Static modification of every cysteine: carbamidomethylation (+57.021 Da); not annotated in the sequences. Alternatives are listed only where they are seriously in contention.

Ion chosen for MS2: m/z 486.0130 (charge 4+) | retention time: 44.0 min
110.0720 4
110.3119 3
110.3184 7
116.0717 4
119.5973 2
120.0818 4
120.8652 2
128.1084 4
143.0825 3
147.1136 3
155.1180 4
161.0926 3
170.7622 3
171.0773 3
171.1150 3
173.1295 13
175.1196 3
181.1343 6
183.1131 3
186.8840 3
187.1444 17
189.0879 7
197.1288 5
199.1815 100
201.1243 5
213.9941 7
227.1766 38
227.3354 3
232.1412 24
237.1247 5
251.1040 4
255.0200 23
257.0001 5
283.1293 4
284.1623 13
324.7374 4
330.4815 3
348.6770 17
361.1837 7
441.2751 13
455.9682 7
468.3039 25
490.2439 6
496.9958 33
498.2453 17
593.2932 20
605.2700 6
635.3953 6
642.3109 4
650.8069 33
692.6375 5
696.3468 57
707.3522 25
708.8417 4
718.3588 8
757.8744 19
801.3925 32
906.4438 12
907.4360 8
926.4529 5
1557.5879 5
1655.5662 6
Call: ILLSTLDAFRDPTHEGR, secure, 99%
PTMs: none
Precursor error: +5.8 ppm
Protein: EF-hand and coiled-coil domain-containing protein 1 (EFCC1, Q9HA90)
Residues: 540-556
Organism: Homo sapiens
Residues whose order the peaks leave open: A8-D11, P12-T13
Marked peaks: 110.07 imm. H | 120.08 imm. F | 161.09 int(ST-CO) | 171.08 int(ST-H2O) | 173.13 int(LS-CO) | 175.12 y1 | 183.11 int(LS-H2O) | 189.09 int(ST) | 199.18 a2 | 201.12 int(LS) | 227.18 b2 | 232.14 y2 | 348.68 y6^2+ | 361.18 y3 | 490.24 int(DAFR) | 498.25 y4 | 593.29 y10^2+ | 650.81 y11^2+ | 696.35 y6 | 707.35 y12^2+ | 757.87 y13^2+ | 801.39 y14^2+

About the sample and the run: The sample material stems from Homo sapiens. Digest: trypsin. Precursors were fragmented using HCD.